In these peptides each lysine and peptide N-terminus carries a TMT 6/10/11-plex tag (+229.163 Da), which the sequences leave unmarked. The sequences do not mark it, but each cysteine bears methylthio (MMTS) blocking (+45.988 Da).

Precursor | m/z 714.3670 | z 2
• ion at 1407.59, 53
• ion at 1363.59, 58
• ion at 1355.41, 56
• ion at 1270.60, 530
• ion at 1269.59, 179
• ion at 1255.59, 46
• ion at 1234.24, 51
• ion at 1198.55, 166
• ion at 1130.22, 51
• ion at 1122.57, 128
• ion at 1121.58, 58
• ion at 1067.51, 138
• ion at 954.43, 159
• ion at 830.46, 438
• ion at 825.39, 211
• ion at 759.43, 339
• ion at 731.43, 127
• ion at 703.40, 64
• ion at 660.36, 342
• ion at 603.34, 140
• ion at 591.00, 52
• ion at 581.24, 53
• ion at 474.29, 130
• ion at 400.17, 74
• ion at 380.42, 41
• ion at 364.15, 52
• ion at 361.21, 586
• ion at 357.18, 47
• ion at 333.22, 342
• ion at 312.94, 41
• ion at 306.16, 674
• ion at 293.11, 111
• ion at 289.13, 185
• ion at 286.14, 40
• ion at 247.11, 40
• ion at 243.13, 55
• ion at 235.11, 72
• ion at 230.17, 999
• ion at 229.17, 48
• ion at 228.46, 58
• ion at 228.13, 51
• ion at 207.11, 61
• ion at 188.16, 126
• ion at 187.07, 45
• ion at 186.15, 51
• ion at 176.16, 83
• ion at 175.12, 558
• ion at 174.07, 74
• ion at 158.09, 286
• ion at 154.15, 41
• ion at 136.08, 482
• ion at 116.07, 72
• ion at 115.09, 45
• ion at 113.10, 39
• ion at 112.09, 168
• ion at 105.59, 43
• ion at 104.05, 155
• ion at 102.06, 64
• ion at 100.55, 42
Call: MIEGVAYEMR
Confidence: 0.99
Modified residues: only the fixed ones | Theoretical neutral mass: 1426.7151 Da | Precursor mass error: +3.0 ppm | Explained intensity: 76% | Organism: Oryctolagus cuniculus | Order taken from the database: Y7-E8
Fragment annotation: 102.06 E immonium | 104.05 M immonium | 112.09 R-NH3 immonium | 136.08 Y immonium | 158.09 y1-NH3 | 175.12 y1 | 187.07 int EG | 207.11 int AY-CO | 228.13 int GVA | 230.17 tag ion | 235.11 int AY | 243.13 int IE | 286.14 int EGV | 289.13 y2-NH3 | 293.11 int YE | 306.16 y2 | 333.22 a1 | 361.21 b1 | 364.15 int AYE | 474.29 b2 | 581.24 y4-NH3 | 603.34 b3 | 660.36 b4 | 731.43 a5 | 759.43 b5 | 825.39 y7 | 830.46 b6 | 954.43 y8 | 1067.51 y9 | 1122.57 b8

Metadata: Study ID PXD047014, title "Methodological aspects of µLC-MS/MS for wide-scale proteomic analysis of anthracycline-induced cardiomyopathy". Sample organism: Oryctolagus cuniculus. Sample details: strain: New Zealand White; material: left ventricular myocardium; tmt channels: daunorubicin-treated and saline control, 3 animals each. Proteins were digested with trypsin. Spectra were acquired by HCD fragmentation; the instrument was Q Exactive.